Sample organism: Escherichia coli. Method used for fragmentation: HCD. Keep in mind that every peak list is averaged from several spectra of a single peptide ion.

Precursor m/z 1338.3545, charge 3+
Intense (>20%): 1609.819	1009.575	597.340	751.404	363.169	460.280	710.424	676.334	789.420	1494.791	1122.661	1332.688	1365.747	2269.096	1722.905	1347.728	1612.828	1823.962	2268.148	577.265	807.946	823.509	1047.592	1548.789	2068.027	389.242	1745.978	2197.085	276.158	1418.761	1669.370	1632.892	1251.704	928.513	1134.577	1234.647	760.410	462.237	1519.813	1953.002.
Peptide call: YAQVDVIKSETIATLLAEDETLDENELGEILHAIEK
Match confidence: very strong, 99%
Chemical formula: C176H286N42O64; Calculated monoisotopic mass: 4012.0416 Da; Bonds covered: 29 of 35; Protein: Polyribonucleotide nucleotidyltransferase (pnp, P05055); Position in protein: 267-302; Order taken from the database: Y1-Q3, S9-T11, G28-E29, E35-K36
Identified fragments: {"276.158": "y2", "363.169": "b3", "389.242": "y3", "460.280": "y4", "462.237": "b4", "577.265": "b5", "597.340": "y5", "676.334": "b6", "710.424": "y6", "751.404": "b14-H2O++", "760.410": "b14++", "789.420": "b7", "807.946": "b15-H2O++", "823.509": "y7", "1009.575": "y9", "1122.661": "y10", "1234.647": "b11", "1251.704": "y11", "1332.688": "precursor-NH3+++", "1347.728": "b12", "1365.747": "y12", "1418.761": "b13", "1494.791": "y13", "1519.813": "b14", "1548.789": "y28++", "1609.819": "y14", "1612.828": "y29++", "1632.892": "b15", "1669.370": "y30++", "1722.905": "y15", "1745.978": "b16", "1823.962": "y16", "1953.002": "y17", "2068.027": "y18", "2197.085": "y19"}